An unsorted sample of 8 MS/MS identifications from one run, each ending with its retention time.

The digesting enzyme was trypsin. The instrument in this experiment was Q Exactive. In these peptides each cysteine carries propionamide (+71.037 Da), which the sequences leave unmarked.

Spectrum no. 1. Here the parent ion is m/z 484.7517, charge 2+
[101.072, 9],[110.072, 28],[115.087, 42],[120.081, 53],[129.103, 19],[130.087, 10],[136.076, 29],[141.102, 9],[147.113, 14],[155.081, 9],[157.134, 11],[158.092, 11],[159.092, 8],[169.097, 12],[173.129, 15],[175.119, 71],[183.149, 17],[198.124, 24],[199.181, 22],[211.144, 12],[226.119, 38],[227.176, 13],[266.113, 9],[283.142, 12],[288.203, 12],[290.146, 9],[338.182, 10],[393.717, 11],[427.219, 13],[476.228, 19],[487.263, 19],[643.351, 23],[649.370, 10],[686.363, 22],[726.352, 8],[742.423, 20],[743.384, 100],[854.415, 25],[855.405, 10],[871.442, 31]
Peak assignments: 101.072 (Imm-Q), 155.081 (int GP), 158.092 (y1-NH3), 159.092 (Imm-W), 175.119 (y1), 183.149 (int PL-CO), 198.124 (a2), 211.144 (int PL), 226.119 (b2), 266.113 (b3-NH3), 283.142 (b3), 290.146 (y2), 427.219 (y7-H2O++), 476.228 (y3), 686.363 (y5), 726.352 (y6-NH3), 743.384 (y6), 854.415 (y7-NH3), 871.442 (y7)
Best match: PQGPLWDR [99%]
Elution time: 28.5 minutes

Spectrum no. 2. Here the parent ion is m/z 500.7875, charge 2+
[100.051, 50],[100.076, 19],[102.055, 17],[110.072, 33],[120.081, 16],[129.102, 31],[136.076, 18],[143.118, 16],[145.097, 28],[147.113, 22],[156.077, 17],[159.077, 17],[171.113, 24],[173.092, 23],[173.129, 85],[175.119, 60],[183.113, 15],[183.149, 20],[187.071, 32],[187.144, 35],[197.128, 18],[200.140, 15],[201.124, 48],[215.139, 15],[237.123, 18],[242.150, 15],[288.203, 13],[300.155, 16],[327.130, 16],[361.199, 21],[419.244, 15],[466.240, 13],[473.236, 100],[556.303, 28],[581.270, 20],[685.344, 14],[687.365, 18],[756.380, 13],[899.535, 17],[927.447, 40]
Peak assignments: 129.102 (y1-H2O), 147.113 (y1), 173.129 (a2), 183.113 (b2-H2O), 201.124 (b2), 237.123 (y4++), 327.130 (int PND), 473.236 (y4), 687.365 (y6)
Best match: SLITIPNDK [95%]
Elution time: 30.2 minutes

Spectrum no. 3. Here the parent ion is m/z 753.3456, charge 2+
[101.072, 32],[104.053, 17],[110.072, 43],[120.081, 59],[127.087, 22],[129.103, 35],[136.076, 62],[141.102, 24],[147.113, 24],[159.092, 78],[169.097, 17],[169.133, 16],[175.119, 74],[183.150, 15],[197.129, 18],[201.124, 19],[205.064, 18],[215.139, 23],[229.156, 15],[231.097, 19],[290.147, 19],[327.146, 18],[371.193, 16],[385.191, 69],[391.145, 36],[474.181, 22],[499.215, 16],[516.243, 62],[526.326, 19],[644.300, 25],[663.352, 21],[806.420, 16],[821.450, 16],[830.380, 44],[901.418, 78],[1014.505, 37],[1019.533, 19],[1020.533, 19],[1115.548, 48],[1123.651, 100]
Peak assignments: 101.072 (Imm-Q), 104.053 (Imm-M), 159.092 (Imm-W), 175.119 (y1), 197.129 (int TI-H2O), 205.064 (b2), 215.139 (int TI), 290.147 (y2), 327.146 (b3-CH4SO), 391.145 (b3), 474.181 (b4-H2O), 499.215 (y4-NH3), 516.243 (y4), 644.300 (y5), 830.380 (y6), 901.418 (y7), 1014.505 (y8), 1115.548 (y9)
Best match: M[Oxidation]GWTIAWQPEDR [99%]
Elution time: 41.9 minutes

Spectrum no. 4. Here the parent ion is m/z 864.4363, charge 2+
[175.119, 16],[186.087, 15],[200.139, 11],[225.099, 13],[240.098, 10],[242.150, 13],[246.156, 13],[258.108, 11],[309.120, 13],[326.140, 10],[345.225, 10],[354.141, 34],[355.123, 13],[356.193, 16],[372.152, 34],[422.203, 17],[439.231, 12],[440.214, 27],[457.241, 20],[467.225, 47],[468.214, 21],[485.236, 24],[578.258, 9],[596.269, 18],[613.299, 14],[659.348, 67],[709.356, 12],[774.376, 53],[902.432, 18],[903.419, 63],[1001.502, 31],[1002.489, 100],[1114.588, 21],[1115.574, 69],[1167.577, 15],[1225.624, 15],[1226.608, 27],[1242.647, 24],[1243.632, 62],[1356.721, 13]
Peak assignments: 175.119 (y1), 186.087 (int AN), 240.098 (b3-H2O), 242.150 (int IQ), 246.156 (y2), 258.108 (b3), 345.225 (y3), 354.141 (b4-H2O), 355.123 (b4-NH3), 356.193 (int NIQ), 372.152 (b4), 457.241 (y4-NH3), 467.225 (b5-H2O), 468.214 (b5-NH3), 485.236 (b5), 596.269 (b6-NH3), 613.299 (b6), 659.348 (y6), 709.356 (b7-NH3), 774.376 (y7), 903.419 (y8), 1002.489 (y9), 1115.574 (y10), 1225.624 (y11-H2O), 1226.608 (y11-NH3), 1243.632 (y11), 1356.721 (y12)
Best match: EGANIQIVEN[Deamidated]GQEVAR [99%]
Elution time: 28.3 minutes

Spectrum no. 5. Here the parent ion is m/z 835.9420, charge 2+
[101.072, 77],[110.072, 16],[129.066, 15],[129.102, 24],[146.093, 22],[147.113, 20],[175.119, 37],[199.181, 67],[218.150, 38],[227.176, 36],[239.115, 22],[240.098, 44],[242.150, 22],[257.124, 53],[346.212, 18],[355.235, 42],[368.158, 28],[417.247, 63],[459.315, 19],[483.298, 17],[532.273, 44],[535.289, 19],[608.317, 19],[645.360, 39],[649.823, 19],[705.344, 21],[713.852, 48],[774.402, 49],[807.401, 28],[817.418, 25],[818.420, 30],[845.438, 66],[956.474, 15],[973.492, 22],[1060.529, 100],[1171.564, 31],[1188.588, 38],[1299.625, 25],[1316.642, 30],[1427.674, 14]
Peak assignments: 101.072 (Imm-Q), 129.102 (y1-H2O), 147.113 (y1), 199.181 (a2), 218.150 (y2), 227.176 (b2), 242.150 (int LQ), 257.124 (int QQ), 346.212 (y3), 355.235 (b3), 417.247 (y4), 483.298 (b4), 532.273 (y5), 645.360 (y6), 649.823 (y12-H2O++), 713.852 (y13-H2O++), 774.402 (y7), 845.438 (y8), 956.474 (y9-NH3), 973.492 (y9), 1060.529 (y10), 1171.564 (y11-NH3), 1188.588 (y11), 1299.625 (y12-NH3), 1316.642 (y12), 1427.674 (y13-NH3)
Best match: LLQQQSQAELDAQAK [99%]
Elution time: 23.1 minutes

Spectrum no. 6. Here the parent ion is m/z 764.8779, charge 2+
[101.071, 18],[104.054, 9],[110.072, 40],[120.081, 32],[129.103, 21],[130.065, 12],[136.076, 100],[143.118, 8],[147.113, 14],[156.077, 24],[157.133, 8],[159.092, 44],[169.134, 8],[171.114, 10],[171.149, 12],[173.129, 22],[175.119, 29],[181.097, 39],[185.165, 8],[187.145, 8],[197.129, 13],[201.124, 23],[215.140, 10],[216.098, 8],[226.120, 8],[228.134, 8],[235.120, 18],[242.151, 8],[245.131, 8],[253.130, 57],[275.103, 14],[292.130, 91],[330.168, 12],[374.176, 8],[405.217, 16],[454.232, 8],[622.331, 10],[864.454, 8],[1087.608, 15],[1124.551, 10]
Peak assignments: 101.071 (Imm-Q), 104.054 (Imm-M), 110.072 (Imm-H), 136.076 (Imm-Y), 156.077 (y1), 235.120 (y2-H2O), 242.151 (int QI), 245.131 (int IM), 253.130 (y2), 275.103 (b2-NH3), 292.130 (b2), 374.176 (int IME), 405.217 (b3), 622.331 (y6), 864.454 (y8), 1124.551 (y10)
Best match: YQIMELEGAQLPH [99%]
Elution time: 41.6 minutes

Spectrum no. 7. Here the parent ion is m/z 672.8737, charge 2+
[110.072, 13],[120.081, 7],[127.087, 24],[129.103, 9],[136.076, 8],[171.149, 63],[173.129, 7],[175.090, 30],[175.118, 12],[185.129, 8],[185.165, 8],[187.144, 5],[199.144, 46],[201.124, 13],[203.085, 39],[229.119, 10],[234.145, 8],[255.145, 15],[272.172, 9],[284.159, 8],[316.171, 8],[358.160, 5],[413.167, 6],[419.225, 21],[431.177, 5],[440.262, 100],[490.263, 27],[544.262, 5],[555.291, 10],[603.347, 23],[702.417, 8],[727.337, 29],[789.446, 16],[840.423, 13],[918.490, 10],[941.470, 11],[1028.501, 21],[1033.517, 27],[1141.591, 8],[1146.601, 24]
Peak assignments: 129.103 (y1-H2O), 171.149 (a2), 199.144 (b2), 234.145 (y2), 358.160 (int IDE), 419.225 (y4), 431.177 (int DESV), 490.263 (y5), 603.347 (y6), 702.417 (y7), 789.446 (y8), 918.490 (y9), 1033.517 (y10), 1146.601 (y11)
Best match: VVIDESVIAGQSK [99%]
Elution time: 29.6 minutes

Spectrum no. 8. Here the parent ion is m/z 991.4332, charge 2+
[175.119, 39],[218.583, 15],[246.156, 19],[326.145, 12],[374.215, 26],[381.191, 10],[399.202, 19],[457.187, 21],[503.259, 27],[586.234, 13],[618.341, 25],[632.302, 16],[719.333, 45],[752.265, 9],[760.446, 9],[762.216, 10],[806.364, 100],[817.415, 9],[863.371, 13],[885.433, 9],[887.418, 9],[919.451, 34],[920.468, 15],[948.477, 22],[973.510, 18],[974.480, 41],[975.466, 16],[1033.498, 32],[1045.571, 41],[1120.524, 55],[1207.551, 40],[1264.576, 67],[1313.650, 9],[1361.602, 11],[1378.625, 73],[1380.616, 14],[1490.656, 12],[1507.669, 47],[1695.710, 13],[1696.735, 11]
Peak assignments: 175.119 (y1), 246.156 (y2), 326.145 (b5-H2O), 374.215 (y3), 457.187 (b6-H2O), 503.259 (y4), 586.234 (b7-H2O), 632.302 (y5), 719.333 (y6), 806.364 (y7), 919.451 (y8), 1033.498 (y9), 1120.524 (y10), 1207.551 (y11), 1264.576 (y12), 1361.602 (y13-NH3), 1378.625 (y13), 1490.656 (y14-NH3), 1507.669 (y14), 1695.710 (y16)
Best match: GAGTGMENGSSNLSSEEQAR [99%]
Elution time: 20.6 minutes